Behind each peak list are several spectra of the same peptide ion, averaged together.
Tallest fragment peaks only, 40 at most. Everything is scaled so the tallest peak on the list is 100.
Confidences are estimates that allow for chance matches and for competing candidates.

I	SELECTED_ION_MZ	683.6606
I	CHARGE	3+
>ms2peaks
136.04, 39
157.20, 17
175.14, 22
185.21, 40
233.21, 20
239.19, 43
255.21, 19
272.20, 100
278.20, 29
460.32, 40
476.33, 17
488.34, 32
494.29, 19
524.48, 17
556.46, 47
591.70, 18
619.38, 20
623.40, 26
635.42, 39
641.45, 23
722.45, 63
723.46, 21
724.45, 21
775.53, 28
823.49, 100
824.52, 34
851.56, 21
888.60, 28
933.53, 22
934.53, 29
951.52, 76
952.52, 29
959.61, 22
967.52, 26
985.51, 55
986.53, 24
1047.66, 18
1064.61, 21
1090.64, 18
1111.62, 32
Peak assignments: 823.49 [y7], 272.20 [y2], 951.52 [y8], 722.45 [y6], 985.51 [b9], 239.19 [b2], 635.42 [y5], 824.52 [y7 M+1], 488.34 [y4], 952.52 [y8 M+1], 934.53 [y8-NH3], 967.52 [b9-H2O], 623.40 [b6-H2O], 986.53 [b9 M+1], 641.45 [b6], 175.14 [y1], 933.53 [y8-H2O], 1064.61 [y9], 724.45 [b7-H2O], 723.46 [y6 M+1], 255.21 [y2-NH3], 494.29 [b5], 476.33 [b5-H2O or y8 2+], 157.20 [y1-H2O]
Call: HTPGTFTNQ(deam)LQTSFSEPR
Certainty: 0.50
Close rivals: HTPGTFTN(deam)QLQTSFSEPR - 0.45
Same sequence; the site is what is uncertain.

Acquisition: Source species: Zea mays. Fragmentation by HCD. Fragment tolerance: 0.5 m/z.